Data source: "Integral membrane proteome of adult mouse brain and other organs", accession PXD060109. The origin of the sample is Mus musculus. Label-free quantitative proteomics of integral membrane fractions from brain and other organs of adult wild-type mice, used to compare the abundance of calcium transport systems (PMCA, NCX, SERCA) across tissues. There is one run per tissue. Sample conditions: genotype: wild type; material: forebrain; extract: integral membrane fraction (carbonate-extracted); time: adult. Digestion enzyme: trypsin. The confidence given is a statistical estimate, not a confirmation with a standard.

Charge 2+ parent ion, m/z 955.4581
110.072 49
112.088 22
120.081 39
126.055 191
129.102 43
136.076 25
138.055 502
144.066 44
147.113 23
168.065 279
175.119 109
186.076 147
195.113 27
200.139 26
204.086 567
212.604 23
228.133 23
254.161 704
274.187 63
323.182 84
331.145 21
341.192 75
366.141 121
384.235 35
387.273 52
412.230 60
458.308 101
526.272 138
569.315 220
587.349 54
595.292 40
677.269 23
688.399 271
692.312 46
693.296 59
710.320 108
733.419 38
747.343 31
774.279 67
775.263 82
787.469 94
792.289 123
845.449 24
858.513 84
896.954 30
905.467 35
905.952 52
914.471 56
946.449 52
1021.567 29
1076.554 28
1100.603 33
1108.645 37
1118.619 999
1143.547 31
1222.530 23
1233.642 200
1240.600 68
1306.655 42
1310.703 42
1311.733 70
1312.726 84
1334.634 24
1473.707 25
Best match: RPSANC(+47.98)DPYAVTEAIVR, strong
Formula: C79H128N24O29S
Precursor error: +0.9 ppm
Intensity explained: 52%
Cleavages seen: 15 of 16
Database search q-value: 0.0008
Measured neutral mass: 1908.902 Da
Order not fixed by the main ion series: R1-P2
Peak identities:
| m/z | ion |
|---|---|
| 1118.619 | y10 |
| 254.161 | b2 |
| 688.399 | y6 |
| 1233.642 | y11 |
| 526.272 | b5 |
| 792.289 | b7 |
| 175.119 | y1 |
| 458.308 | y4 |
| 787.469 | y7 |
| 323.182 | b3-H2O |
| 858.513 | y8 |
| 775.263 | b7-NH3 |
| 341.192 | b3 |
| 774.279 | b7-H2O |
| 274.187 | y2 |
| 412.230 | b4 |
| 587.349 | y5 |
| 387.273 | y3 |
| 946.449 | precursor-H2O++ |
| 384.235 | a4 |
| 1100.603 | y10-H2O |
| 1021.567 | y9 |
| 136.076 | imm. Y |
| 677.269 | b6 |
| 1222.530 | b11 |
| 112.088 | imm. R-NH3 |